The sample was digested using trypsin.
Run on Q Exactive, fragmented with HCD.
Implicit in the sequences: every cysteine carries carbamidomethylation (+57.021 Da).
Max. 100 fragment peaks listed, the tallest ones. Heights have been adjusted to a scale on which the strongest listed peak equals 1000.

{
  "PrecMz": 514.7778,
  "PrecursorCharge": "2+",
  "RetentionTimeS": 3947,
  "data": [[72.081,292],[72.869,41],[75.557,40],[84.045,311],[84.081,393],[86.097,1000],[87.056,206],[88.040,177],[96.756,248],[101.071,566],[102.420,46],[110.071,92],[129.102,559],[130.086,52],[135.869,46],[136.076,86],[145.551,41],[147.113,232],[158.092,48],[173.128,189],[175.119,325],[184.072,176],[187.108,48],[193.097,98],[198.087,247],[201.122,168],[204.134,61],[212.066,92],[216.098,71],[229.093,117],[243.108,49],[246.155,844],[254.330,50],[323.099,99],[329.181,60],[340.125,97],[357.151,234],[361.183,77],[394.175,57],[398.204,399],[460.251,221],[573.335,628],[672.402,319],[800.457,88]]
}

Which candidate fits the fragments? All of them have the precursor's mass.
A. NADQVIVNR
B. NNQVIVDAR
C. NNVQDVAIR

Best fit: B
How many b and y ions does each candidate match? 1 for A, 9 for B and 4 for C.

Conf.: 0.99
Peak labels:
72.081: imm(V)
84.045: imm(Q-NH3)
86.097: imm(L/I)
87.056: a1
88.040: imm(D)
101.071: imm(Q)
158.092: y1-NH3
175.119: y1
212.066: b2-NH3
229.093: b2
243.108: internal-NQ
246.155: y2
340.125: b3-NH3
357.151: b3
361.183: y3
460.251: y4
573.335: y5
672.402: y6
800.457: y7